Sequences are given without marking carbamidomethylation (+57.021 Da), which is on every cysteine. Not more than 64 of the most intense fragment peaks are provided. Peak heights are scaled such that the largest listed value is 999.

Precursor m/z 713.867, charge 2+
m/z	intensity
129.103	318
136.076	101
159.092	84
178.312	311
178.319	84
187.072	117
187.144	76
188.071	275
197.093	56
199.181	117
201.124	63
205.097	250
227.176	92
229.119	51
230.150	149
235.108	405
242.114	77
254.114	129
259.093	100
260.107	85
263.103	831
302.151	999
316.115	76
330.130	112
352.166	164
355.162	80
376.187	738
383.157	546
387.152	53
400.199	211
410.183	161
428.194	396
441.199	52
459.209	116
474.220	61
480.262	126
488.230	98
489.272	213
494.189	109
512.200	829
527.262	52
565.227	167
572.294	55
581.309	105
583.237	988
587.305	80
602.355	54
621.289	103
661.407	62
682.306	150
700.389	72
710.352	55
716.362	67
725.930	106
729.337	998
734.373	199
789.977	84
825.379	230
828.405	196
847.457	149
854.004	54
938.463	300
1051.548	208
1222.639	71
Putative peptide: DFIILN(+0.98)ETKFW (0.99)
Cleavages seen: 9 of 10
Precursor neutral mass: 1425.719 Da
Order taken from the database: D1-F2
Peak annotations: 205.097 = y1+, 352.166 = y2+, 480.262 = y3+, 581.309 = y4+, 710.352 = y5+, 825.379 = y6+, 938.463 = y7+, 1051.548 = y8+, 263.103 = b2+, 376.187 = b3+, 489.272 = b4+, 602.355 = b5+, 1222.639 = b10+, 235.108 = a2+, 459.209 = int(LN(+0.98)ET), 474.220 = int(N(+0.98)ETK), 159.092 = W immonium

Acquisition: Sample: Homo sapiens. Sample details: method: Orbitrap Fusion Lumos, chymotrypsin digest, EThcD. The enzyme used for digestion was chymotrypsin. For these spectra the fragmentation method was HCD.